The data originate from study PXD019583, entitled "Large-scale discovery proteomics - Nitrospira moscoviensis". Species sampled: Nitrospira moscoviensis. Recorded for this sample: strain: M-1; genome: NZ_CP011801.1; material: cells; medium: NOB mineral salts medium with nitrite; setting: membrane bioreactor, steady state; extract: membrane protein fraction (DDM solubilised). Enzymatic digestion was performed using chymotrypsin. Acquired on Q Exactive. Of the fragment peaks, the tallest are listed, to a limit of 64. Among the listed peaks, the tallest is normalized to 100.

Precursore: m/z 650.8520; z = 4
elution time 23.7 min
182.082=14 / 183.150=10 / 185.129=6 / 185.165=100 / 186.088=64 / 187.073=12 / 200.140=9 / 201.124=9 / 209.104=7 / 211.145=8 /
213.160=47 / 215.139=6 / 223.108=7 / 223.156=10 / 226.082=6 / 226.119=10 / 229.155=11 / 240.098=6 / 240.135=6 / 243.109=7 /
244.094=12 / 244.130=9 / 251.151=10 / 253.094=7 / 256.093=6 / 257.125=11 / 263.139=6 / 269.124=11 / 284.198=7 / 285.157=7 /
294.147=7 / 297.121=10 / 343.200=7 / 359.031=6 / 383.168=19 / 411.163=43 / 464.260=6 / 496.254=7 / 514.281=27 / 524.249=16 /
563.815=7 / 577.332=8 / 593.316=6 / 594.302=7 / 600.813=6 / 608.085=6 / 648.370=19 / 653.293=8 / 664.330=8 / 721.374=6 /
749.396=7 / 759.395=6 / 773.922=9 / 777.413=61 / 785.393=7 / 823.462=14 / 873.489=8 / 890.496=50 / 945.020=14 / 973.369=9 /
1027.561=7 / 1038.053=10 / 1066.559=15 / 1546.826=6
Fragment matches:
y2: 223.108
y3: 294.147
y7: 749.396
y14: 1546.826
y14^2: 773.922
y15^2: 823.462
y18^2: 945.020
y20^2: 1038.053
y21^2: 1066.559
b2: 213.160
b3: 284.198
a2: 185.165
internal AGG: 186.088
internal GGE-18: 226.082
internal GSV-18: 226.119
internal NAG: 243.109
internal GGE: 244.094
internal GSV: 244.130
internal ANA: 257.125
internal VAN: 285.157
internal GSVV: 343.200
Putative peptide: IVANAGGEGSVVVEKVRADKNVNAGF
Confidence in the match: 90%
Mods: none
Theoretical neutral mass: 2599.3718 Da
Error: +2.7 ppm
Bond coverage: 10 of 25
Protein: Chaperonin GroEL (groEL, A0A0K2G9S5)
Residues: 452-477
Neutral mass: 2599.379 Da
Specificity: one end was not made by the enzyme
Order not shown by the fragments: I1-V2, N4-A5, G7-E8, G9-V11, V13-D19, K20-N23, G25-F26